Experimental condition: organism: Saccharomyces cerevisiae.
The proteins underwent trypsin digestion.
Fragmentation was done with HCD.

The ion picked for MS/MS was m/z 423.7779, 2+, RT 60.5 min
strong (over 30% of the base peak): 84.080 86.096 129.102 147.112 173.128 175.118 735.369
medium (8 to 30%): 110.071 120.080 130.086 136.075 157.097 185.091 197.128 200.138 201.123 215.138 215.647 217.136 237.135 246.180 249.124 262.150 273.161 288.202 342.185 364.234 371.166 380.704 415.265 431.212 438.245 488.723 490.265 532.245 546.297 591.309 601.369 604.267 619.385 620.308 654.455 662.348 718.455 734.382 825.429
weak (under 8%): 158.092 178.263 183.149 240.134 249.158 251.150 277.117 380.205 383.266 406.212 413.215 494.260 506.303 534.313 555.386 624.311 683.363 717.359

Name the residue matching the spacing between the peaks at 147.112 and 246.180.
For a gap of 99.068, the match is valine (V), with residue mass 99.068.

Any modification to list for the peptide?
Yes, the following: oxidation on M3.

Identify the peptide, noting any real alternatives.
KVM(ox)LLVK
Reliability: 99%
Alternative assignments: none

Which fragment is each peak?
Imm-K-NH3 84.08 | Imm-L/I 86.10 | y1-H2O 129.10 | y1-NH3 130.09 | y1 147.11 | y2 246.18 | prec-NH3²⁺ 415.27 | y5-CH4SO 555.39 | b5 601.37 | y5 619.39 | y6-CH4SO 654.46 | y6 718.46

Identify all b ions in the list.
b5.

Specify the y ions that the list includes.
y1, y2, y5 and y6.

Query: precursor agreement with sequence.
theoretical_mz=423.7777; error=+0.5 ppm.